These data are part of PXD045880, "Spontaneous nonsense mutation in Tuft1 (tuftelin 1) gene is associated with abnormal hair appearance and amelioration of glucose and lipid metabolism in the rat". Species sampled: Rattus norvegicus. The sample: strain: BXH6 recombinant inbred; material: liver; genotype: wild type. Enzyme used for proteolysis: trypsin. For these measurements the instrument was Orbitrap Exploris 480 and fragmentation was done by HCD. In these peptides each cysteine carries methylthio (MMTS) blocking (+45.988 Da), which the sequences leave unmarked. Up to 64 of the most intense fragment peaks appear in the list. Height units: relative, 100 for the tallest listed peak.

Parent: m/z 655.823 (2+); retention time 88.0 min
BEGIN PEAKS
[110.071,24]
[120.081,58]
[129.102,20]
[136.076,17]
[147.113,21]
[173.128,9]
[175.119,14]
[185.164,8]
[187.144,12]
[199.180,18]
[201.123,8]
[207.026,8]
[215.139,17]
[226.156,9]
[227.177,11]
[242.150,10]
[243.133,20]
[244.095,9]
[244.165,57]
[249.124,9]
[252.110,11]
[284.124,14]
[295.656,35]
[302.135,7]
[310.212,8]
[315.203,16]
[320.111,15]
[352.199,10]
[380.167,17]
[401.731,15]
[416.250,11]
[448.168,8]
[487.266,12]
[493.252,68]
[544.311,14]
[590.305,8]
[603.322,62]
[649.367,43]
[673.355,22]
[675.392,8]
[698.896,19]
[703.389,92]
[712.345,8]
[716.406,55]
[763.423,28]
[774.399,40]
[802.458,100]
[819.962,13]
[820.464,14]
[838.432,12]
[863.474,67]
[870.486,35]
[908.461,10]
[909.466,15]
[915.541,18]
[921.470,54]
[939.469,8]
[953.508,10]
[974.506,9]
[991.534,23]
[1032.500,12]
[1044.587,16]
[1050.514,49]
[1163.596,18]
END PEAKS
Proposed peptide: CGLQFLGNVASR (very high)
Chemical formula: C55H91N17O16S2
Protein: Ataxin-10 (Atxn10, Q9ER24)
Matched peaks:
120.08 imm. F
175.12 y1
207.03 b2
320.11 b3
448.17 b4
487.27 y9-18^2
603.32 y6
716.41 y7
863.47 y8
974.51 y9-17
991.53 y9